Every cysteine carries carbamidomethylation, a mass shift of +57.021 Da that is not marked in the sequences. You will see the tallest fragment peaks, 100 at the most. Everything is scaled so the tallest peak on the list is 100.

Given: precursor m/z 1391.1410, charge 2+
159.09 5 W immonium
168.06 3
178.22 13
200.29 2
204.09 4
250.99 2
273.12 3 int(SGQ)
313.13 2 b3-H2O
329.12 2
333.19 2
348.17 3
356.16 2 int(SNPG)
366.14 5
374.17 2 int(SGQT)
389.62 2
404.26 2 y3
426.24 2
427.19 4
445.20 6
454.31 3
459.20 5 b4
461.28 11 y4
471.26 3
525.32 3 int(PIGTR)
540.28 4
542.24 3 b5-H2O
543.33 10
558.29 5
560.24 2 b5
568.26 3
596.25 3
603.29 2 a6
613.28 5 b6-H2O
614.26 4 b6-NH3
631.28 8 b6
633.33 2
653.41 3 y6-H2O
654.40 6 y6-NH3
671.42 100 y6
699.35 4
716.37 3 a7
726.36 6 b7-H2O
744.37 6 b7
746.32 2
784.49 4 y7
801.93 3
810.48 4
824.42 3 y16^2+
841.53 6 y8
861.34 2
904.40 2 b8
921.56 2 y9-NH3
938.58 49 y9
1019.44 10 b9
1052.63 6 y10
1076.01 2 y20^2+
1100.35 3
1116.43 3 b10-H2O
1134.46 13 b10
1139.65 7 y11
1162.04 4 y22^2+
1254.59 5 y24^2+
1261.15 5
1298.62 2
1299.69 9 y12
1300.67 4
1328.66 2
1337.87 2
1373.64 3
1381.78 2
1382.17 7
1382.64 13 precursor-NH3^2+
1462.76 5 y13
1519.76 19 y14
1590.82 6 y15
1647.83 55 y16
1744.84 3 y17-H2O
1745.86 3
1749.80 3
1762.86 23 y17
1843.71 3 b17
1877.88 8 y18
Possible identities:
1. WSGQTAICDN(deam)GAGYCSNPGIPIGTRK (99%)
Molecular formula: C117H181N35O40S2; Mass error: +1.0 ppm; Intensity explained: 77%; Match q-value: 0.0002

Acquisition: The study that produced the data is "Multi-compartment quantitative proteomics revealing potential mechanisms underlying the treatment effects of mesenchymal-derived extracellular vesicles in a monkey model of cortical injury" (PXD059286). The sample derives from Macaca mulatta. Conditions of this sample: material: depleted plasma; health: cortical injury of primary motor cortex; time: 14 days after injury (before second infusion). The digesting enzyme was trypsin. These are HCD spectra acquired on Orbitrap Fusion Lumos.